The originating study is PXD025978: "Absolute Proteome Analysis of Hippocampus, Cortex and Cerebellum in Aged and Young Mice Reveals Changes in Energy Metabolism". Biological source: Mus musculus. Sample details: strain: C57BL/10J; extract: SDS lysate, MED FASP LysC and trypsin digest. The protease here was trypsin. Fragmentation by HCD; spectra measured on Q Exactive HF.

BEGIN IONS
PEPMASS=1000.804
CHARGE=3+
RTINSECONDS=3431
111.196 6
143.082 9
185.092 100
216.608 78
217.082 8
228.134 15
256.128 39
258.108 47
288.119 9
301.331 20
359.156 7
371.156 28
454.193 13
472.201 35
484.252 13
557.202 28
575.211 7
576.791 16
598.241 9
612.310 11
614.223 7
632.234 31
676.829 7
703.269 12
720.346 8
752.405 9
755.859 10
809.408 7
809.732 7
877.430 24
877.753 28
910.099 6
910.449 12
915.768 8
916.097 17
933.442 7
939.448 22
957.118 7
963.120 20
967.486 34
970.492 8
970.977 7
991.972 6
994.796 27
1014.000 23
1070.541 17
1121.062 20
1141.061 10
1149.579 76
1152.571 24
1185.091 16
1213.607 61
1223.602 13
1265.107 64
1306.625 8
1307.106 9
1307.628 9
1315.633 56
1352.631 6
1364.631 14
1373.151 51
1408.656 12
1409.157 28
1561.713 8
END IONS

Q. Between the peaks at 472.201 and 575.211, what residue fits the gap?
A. Difference 103.010, in line with cysteine (C) (residue mass 103.009).

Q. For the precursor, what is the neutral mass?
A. 2999.390 Da = 3 × (m/z − 1.00728).

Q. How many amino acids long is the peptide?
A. The peptide has 31 residues.

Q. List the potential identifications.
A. (+42.01)-AAADTCGAGTLSSRSVASEAGQGGTSSFQRK (confidence 0.99)

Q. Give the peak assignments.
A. 143.082 internal AA | 185.092 b2 | 217.082 internal DT | 228.134 a3 | 256.128 b3 | 258.108 internal AAD | 288.119 internal ADT | 359.156 internal AADT | 371.156 b4 | 454.193 b5-H2O | 472.201 b5 | 484.252 y9++ | 557.202 b6-H2O | 575.211 b6 | 576.791 y11++ | 612.310 y12++ | 614.223 b7-H2O | 632.234 b7 | 676.829 y13++ | 703.269 b8 | 720.346 y14++ | 752.405 y6 | 755.859 y15++ | 915.768 y28+++ | 916.097 y28+++ iso1 | 939.448 y29+++ | 963.120 y30+++ | 967.486 y9 | 970.492 y19++ | 994.796 p-H2O+++ | 1014.000 y20++ | 1070.541 y21++ | 1121.062 y22++ | 1141.061 y23-NH3++ | 1149.579 y23++ | 1152.571 y11 | 1185.091 y24++ | 1213.607 y25++ | 1223.602 y12 | 1265.107 y26++ | 1306.625 y27-H2O++ | 1307.106 y27-NH3++ | 1315.633 y27++ | 1364.631 y28-NH3++ | 1373.151 y28++ | 1408.656 y29++ | 1409.157 y29++ iso1 | 1561.713 b17